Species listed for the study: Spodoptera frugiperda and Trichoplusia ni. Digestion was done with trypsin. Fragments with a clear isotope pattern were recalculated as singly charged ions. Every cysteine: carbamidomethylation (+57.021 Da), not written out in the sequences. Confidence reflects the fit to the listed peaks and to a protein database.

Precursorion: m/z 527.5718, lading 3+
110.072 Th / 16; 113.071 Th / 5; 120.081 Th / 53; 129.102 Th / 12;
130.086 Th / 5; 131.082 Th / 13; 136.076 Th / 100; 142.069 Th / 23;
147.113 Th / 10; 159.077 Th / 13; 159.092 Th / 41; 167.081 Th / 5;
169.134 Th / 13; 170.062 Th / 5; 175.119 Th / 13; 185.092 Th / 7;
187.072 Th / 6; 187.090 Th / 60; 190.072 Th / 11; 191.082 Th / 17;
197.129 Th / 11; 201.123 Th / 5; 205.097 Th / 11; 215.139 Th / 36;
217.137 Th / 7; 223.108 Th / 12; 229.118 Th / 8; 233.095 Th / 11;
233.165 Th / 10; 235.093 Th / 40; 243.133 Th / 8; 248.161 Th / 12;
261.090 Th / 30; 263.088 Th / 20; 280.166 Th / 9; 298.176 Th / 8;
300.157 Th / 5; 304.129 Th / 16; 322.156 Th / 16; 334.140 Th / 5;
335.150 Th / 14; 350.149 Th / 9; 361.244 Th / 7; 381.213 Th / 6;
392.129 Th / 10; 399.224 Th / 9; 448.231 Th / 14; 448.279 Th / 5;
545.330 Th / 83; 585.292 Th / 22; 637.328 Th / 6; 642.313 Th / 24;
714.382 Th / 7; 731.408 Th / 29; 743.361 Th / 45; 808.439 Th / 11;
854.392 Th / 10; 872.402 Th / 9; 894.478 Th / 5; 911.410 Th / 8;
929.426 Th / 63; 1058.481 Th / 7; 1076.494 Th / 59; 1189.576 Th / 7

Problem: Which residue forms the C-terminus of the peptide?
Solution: Arginine, written R.

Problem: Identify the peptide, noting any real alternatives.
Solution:
- MMEIFGETGHLCR (confidence 99%)

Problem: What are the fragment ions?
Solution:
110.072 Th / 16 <imm(H)>; 113.071 Th / 5 <?>; 120.081 Th / 53 <imm(F)>; 129.102 Th / 12 <?>;
130.086 Th / 5 <?>; 131.082 Th / 13 <?>; 136.076 Th / 100 <?>; 142.069 Th / 23 <?>;
147.113 Th / 10 <?>; 159.077 Th / 13 <?>; 159.092 Th / 41 <?>; 167.081 Th / 5 <?>;
169.134 Th / 13 <?>; 170.062 Th / 5 <?>; 175.119 Th / 13 <y1>; 185.092 Th / 7 <?>;
187.072 Th / 6 <?>; 187.090 Th / 60 <?>; 190.072 Th / 11 <?>; 191.082 Th / 17 <?>;
197.129 Th / 11 <?>; 201.123 Th / 5 <?>; 205.097 Th / 11 <?>; 215.139 Th / 36 <?>;
217.137 Th / 7 <?>; 223.108 Th / 12 <?>; 229.118 Th / 8 <?>; 233.095 Th / 11 <?>;
233.165 Th / 10 <?>; 235.093 Th / 40 <a2>; 243.133 Th / 8 <?>; 248.161 Th / 12 <?>;
261.090 Th / 30 <?>; 263.088 Th / 20 <b2>; 280.166 Th / 9 <?>; 298.176 Th / 8 <?>;
300.157 Th / 5 <?>; 304.129 Th / 16 <?>; 322.156 Th / 16 <?>; 334.140 Th / 5 <internal FGE>;
335.150 Th / 14 <y2>; 350.149 Th / 9 <?>; 361.244 Th / 7 <?>; 381.213 Th / 6 <?>;
392.129 Th / 10 <b3>; 399.224 Th / 9 <?>; 448.231 Th / 14 <y3>; 448.279 Th / 5 <?>;
545.330 Th / 83 <?>; 585.292 Th / 22 <y4>; 637.328 Th / 6 <?>; 642.313 Th / 24 <y5>;
714.382 Th / 7 <?>; 731.408 Th / 29 <?>; 743.361 Th / 45 <y6>; 808.439 Th / 11 <?>;
854.392 Th / 10 <y7-H2O>; 872.402 Th / 9 <y7>; 894.478 Th / 5 <?>; 911.410 Th / 8 <y8-H2O>;
929.426 Th / 63 <y8>; 1058.481 Th / 7 <y9-H2O>; 1076.494 Th / 59 <y9>; 1189.576 Th / 7 <y10>

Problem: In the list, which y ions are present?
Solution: y1, y2, y3, y4, y5, y6, y7, y8, y9 and y10.

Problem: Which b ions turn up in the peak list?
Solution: b2 and b3.

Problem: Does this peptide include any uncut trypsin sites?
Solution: There are none.